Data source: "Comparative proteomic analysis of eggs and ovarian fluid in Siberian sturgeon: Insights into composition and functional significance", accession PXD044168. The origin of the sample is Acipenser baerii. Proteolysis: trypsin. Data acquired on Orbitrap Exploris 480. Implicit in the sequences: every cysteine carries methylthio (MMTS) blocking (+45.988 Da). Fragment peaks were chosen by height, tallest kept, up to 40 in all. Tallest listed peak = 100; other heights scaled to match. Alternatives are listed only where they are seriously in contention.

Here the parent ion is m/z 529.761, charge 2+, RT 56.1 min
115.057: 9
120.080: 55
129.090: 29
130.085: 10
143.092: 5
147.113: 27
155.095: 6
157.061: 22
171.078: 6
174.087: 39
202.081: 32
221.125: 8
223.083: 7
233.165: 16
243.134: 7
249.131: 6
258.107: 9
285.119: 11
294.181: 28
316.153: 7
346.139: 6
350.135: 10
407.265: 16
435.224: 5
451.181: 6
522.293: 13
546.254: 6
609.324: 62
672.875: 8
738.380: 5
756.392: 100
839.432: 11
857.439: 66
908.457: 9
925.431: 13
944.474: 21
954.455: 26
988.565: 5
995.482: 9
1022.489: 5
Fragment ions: {"120.080": "F immonium", "130.085": "y1-NH3", "147.113": "y1", "174.087": "a2", "202.081": "b2", "285.119": "b3-H2O", "294.181": "y2", "316.153": "internal SDL", "350.135": "internal FSD", "407.265": "y3", "451.181": "internal TFSD", "522.293": "y4", "609.324": "y5", "738.380": "y6-H2O", "756.392": "y6", "839.432": "y7-H2O", "857.439": "y7", "944.474": "y8"}
Likeliest peptide: NSTFSDLFK, probability 99%
Mods: none | Calculated monoisotopic mass: 1057.5080 Da | Share of listed intensity explained: 70% | Cleavages seen: 8 of 8 | Source protein: Transketolase (Tktl2, A0AAD8CIL8) | Residues: 347-355 | Precursor neutral mass: 1057.507 Da | Residues the ladder does not order: none